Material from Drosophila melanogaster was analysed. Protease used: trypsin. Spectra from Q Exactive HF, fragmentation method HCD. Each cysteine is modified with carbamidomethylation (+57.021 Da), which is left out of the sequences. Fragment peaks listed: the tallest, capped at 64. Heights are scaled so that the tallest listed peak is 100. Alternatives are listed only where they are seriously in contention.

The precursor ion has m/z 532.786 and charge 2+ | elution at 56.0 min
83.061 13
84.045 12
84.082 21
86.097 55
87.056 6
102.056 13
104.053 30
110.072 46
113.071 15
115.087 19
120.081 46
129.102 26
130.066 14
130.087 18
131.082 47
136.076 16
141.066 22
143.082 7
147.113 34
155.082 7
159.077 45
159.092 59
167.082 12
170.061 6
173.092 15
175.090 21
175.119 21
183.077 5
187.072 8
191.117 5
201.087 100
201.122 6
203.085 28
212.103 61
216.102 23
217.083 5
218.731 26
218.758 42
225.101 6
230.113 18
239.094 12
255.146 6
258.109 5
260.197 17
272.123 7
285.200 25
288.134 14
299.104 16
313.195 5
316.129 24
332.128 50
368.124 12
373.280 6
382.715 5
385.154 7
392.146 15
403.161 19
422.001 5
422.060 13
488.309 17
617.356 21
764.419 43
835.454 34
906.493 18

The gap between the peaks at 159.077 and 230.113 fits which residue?
gap=71.036; residue=alanine (A); residue mass=71.037

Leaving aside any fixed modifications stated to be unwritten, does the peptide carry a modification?
No, nothing to report.

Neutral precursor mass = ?
By the relation M = (m/z − 1.00728) × 2, M is 1063.557 Da.

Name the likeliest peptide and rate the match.
1. ASAAFEDLLK, probability 99%

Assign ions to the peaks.
84.045 (immonium E-H2O), 84.082 (immonium K-NH3), 86.097 (immonium L/I), 102.056 (immonium E), 120.081 (immonium F), 129.102 (y1-H2O), 130.087 (y1-NH3), 131.082 (a2), 141.066 (b2-H2O), 147.113 (y1), 159.077 (b2), 212.103 (b3-H2O), 230.113 (b3), 260.197 (y2), 373.280 (y3), 382.715 (y6 2+), 392.146 (int. FED), 488.309 (y4), 617.356 (y5), 764.419 (y6), 835.454 (y7), 906.493 (y8)

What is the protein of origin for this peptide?
Fasciclin-1 (Fas1, P10674), residues 247 to 256.